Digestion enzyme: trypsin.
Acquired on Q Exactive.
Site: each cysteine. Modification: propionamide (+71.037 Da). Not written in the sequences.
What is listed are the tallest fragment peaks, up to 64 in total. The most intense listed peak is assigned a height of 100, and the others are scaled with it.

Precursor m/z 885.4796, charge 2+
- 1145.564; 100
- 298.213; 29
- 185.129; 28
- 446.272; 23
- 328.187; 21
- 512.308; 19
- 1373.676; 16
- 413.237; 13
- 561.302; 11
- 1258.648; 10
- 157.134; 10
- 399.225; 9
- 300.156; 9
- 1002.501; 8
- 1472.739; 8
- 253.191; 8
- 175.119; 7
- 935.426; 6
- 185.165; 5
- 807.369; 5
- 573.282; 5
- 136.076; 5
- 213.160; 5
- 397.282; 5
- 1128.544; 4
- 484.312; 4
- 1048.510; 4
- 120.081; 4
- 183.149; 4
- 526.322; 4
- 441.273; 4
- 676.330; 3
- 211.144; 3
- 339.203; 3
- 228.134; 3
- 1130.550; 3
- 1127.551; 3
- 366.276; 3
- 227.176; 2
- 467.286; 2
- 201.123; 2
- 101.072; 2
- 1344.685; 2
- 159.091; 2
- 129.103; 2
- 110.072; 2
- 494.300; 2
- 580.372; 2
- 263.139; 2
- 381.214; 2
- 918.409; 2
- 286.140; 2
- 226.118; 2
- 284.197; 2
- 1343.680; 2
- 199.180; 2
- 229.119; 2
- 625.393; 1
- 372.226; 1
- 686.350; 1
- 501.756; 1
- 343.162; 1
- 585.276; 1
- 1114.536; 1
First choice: ALIVDIPLQMDDGTIR
Match confidence: 0.99
Alternatives: none
Modifications: none
Chemical formula: C77H132N20O25S
Monoisotopic mass: 1768.9393 Da
Observed mass: 1768.945 Da
Order not fixed by the main ion series: A1-L2, G13-I15
Labelled peaks: y10 1145.564, b3 298.213, b2 185.129, y4 446.272, int IVD 328.187, b5 512.308, y12 1373.676, y5 561.302, y11 1258.648, a2 157.134, y13 1472.739, y1 175.119, y8 935.426, int IV-CO 185.165, y7 807.369, y10++ 573.282, int IV 213.160, b4 397.282, y10-NH3 1128.544, a5 484.312, y9 1048.510, int IP-CO 183.149, int LIVD 441.273, y6 676.330, int IP 211.144, int PLQ 339.203, y10-H2O 1127.551, int LI 227.176, int DI-CO 201.123, immonium Q 101.072, b5-H2O 494.300, int LI-CO 199.180, int DI 229.119, b6 625.393, y3-NH3 372.226